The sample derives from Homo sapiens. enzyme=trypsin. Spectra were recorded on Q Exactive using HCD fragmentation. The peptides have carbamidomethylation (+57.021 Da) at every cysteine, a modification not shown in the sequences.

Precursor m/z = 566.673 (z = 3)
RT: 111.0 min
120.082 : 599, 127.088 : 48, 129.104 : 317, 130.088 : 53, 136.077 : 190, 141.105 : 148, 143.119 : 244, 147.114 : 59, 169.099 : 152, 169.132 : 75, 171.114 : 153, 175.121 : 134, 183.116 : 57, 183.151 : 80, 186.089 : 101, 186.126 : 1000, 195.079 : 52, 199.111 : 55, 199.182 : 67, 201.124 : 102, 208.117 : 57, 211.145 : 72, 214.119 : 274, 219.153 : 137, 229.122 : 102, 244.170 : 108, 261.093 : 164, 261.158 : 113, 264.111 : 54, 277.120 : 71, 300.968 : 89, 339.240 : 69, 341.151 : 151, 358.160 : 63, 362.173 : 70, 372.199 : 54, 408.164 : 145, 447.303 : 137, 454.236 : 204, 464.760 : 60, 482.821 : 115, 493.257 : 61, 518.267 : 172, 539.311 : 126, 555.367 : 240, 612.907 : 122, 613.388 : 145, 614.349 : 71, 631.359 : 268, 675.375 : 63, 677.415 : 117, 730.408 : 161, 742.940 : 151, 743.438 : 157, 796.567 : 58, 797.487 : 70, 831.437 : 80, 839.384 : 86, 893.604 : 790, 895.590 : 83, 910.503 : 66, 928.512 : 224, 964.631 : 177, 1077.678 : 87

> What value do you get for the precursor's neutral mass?
First m/z − 1.00728, then × 3: 1696.997 Da.

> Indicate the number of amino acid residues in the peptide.
Length: 15 residues.

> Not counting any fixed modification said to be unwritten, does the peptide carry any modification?
Nope.

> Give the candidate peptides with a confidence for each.
- NVMEFLAPLKPVAIR (prob. 99%)

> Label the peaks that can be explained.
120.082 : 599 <immonium F>, 127.088 : 48 <none>, 129.104 : 317 <none>, 130.088 : 53 <none>, 136.077 : 190 <none>, 141.105 : 148 <none>, 143.119 : 244 <VA-CO internal>, 147.114 : 59 <none>, 169.099 : 152 <AP internal>, 169.132 : 75 <none>, 171.114 : 153 <VA internal>, 175.121 : 134 <y1>, 183.116 : 57 <none>, 183.151 : 80 <PL-CO internal>, 186.089 : 101 <none>, 186.126 : 1000 <a2>, 195.079 : 52 <none>, 199.111 : 55 <none>, 199.182 : 67 <none>, 201.124 : 102 <none>, 208.117 : 57 <none>, 211.145 : 72 <PL internal>, 214.119 : 274 <b2>, 219.153 : 137 <none>, 229.122 : 102 <none>, 244.170 : 108 <none>, 261.093 : 164 <ME internal>, 261.158 : 113 <none>, 264.111 : 54 <none>, 277.120 : 71 <EF internal>, 300.968 : 89 <none>, 339.240 : 69 <PLK internal>, 341.151 : 151 <none>, 358.160 : 63 <none>, 362.173 : 70 <none>, 372.199 : 54 <none>, 408.164 : 145 <MEF internal>, 447.303 : 137 <y8^2+>, 454.236 : 204 <none>, 464.760 : 60 <none>, 482.821 : 115 <y9^2+>, 493.257 : 61 <none>, 518.267 : 172 <none>, 539.311 : 126 <none>, 555.367 : 240 <y5>, 612.907 : 122 <y11^2+>, 613.388 : 145 <none>, 614.349 : 71 <none>, 631.359 : 268 <none>, 675.375 : 63 <none>, 677.415 : 117 <y12^2+>, 730.408 : 161 <none>, 742.940 : 151 <y13^2+>, 743.438 : 157 <y13^2+ isotope>, 796.567 : 58 <none>, 797.487 : 70 <none>, 831.437 : 80 <none>, 839.384 : 86 <none>, 893.604 : 790 <y8>, 895.590 : 83 <none>, 910.503 : 66 <none>, 928.512 : 224 <none>, 964.631 : 177 <y9>, 1077.678 : 87 <none>

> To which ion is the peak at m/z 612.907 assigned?
Identity of m/z 612.907: y11^2+ - the last 11 residues (FLAPLKPVAIR), charge 2+.